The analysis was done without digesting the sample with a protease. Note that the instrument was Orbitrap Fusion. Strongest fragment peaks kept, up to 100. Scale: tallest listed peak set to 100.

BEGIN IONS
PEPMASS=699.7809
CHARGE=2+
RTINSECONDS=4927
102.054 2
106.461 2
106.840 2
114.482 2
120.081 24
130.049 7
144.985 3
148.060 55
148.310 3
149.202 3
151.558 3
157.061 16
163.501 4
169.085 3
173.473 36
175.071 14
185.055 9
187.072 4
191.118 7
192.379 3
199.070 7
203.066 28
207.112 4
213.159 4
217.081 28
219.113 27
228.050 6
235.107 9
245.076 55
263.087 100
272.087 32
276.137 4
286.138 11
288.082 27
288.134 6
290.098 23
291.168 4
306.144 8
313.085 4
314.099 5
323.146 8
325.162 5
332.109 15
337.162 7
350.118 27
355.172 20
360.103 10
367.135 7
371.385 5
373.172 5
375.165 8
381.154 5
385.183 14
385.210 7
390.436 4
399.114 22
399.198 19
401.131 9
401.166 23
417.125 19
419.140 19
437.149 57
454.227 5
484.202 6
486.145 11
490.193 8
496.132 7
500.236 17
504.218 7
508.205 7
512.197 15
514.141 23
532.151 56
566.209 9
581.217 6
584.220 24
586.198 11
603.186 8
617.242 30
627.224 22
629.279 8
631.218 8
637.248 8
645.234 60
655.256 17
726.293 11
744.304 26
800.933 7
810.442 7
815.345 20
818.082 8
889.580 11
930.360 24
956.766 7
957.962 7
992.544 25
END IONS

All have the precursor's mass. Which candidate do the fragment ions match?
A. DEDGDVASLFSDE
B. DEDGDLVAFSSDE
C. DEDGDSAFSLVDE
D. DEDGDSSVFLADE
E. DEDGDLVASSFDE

B: DEDGDLVAFSSDE. The b and y ions that match come to 8 for A, 13 for B, 6 for C, 6 for D and 11 for E.

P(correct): 0.99
Marked peaks: 263.087 (y2) | 645.234 (b6) | 437.149 (y4) | 532.151 (b5) | 245.076 (b2) | 148.060 (y1) | 272.087 (internal SSD-H2O) | 617.242 (a6) | 217.081 (a2) | 203.066 (internal SD) | 219.113 (internal AF) | 288.082 (internal DGD) | 350.118 (y3) | 744.304 (b7) | 584.220 (y5) | 120.081 (imm(F)) | 401.166 (internal DGDL) | 290.098 (internal SSD) | 514.141 (b5-H2O) | 399.114 (b4-H2O) | 627.224 (b6-H2O) | 815.345 (b8) | 417.125 (b4) | 419.140 (y4-H2O) | 655.256 (y6) | 157.061 (internal SS-H2O) | 332.109 (a3) | 175.071 (internal SS) | 286.138 (internal GDL) | 726.293 (b7-H2O) | 360.103 (b3) | 566.209 (y5-H2O) | 185.055 (internal SD-H2O) | 235.107 (internal FS) | 637.248 (y6-H2O) | 306.144 (internal AFS) | 385.210 (internal GDLV) | 130.049 (y1-H2O) | 191.118 (internal AF-CO) | 288.134 (internal AFS-H2O) | 213.159 (internal LV) | 207.112 (internal FS-CO) | 102.054 (imm(E))